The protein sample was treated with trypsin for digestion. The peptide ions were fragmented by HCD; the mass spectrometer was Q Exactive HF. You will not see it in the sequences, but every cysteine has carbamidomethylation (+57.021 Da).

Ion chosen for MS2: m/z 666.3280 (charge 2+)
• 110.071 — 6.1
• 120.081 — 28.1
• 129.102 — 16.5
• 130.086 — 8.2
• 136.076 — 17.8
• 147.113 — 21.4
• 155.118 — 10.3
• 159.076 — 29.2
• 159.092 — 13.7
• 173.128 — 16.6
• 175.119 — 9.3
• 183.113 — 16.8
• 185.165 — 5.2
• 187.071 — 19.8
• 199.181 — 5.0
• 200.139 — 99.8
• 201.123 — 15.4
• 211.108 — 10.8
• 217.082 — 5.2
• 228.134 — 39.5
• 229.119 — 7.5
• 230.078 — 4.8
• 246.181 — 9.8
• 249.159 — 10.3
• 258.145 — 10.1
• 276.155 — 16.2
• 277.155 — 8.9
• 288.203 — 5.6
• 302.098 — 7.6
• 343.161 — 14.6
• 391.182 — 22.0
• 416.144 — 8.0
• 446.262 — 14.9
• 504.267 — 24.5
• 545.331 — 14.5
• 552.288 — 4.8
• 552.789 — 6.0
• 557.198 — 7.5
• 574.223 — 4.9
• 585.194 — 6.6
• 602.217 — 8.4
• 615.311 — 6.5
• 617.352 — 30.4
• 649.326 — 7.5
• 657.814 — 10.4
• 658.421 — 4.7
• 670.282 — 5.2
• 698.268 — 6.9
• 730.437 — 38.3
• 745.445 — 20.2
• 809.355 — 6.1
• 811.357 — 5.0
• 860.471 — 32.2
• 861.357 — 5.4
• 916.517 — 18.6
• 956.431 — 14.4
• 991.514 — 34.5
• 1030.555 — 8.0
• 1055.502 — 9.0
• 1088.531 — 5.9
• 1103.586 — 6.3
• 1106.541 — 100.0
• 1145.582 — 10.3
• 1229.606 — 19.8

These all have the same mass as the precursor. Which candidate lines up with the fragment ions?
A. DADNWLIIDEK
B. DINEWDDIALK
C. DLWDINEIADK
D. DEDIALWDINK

DADNWLIIDEK, labeled A. Looking at matched b and y ions, we get 13 for A, 3 for B, 3 for C and 1 for D.

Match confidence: 0.99
Peaks accounted for: y1-H2O at 129.10, y1-NH3 at 130.09, y1 at 147.11, a2 at 159.08, imm W at 159.09, b2 at 187.07, y2-H2O at 258.15, y2 at 276.16, b3 at 302.10, y3 at 391.18, b4 at 416.14, y4 at 504.27, a5 at 574.22, b5-NH3 at 585.19, b5 at 602.22, y5 at 617.35, precursor-NH3++ at 657.81, y6 at 730.44, b7-NH3 at 811.36, y7 at 916.52, y8 at 1030.56, y9 at 1145.58